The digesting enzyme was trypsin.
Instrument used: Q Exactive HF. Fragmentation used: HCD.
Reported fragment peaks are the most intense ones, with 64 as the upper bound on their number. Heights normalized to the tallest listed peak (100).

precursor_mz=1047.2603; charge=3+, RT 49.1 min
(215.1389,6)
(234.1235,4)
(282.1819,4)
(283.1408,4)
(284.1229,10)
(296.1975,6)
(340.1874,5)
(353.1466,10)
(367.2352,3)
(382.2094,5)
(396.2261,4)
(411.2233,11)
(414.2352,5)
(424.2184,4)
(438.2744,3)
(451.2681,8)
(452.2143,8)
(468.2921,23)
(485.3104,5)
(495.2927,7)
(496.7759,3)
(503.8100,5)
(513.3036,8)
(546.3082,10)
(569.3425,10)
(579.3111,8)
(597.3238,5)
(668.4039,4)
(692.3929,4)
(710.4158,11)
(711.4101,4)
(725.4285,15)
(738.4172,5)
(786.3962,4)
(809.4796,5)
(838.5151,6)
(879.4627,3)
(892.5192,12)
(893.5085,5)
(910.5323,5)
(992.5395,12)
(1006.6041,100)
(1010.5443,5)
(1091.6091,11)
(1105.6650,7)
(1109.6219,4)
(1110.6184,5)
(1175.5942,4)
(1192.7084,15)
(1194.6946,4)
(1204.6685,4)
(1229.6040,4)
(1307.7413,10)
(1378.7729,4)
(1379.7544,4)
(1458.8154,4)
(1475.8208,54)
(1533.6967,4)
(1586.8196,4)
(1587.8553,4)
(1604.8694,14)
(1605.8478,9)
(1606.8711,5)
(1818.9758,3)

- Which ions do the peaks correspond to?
  internal-TI 215.14
internal-PAL 282.18
internal-PAD 284.12
internal-PLE 340.19
b5-18 396.23
internal-PLEA 411.22
b5 414.24
internal-PALGV 438.27
y4-17 451.27
y4 468.29
a6 485.31
b6-18 495.29
y10^2+ 503.81
b6 513.30
y5 569.34
internal-PLEASV 597.32
y6 668.40
y7 725.43
y15^2+ 738.42
y8 838.52
y9-17 892.52
b11-18 992.54
y10 1006.60
b11 1010.54
b12-18 1091.61
y11 1105.67
b12 1109.62
b12 M+1 1110.62
y12 1192.71
y13 1307.74
y14 1378.77
y15-17 1458.82
y15 1475.82
y16-17 1587.86
y16 1604.87
y18 1818.98

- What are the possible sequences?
  IVGGSVPLEASVLVTIEPADSVPALGVTPPVR
Match probability: 99%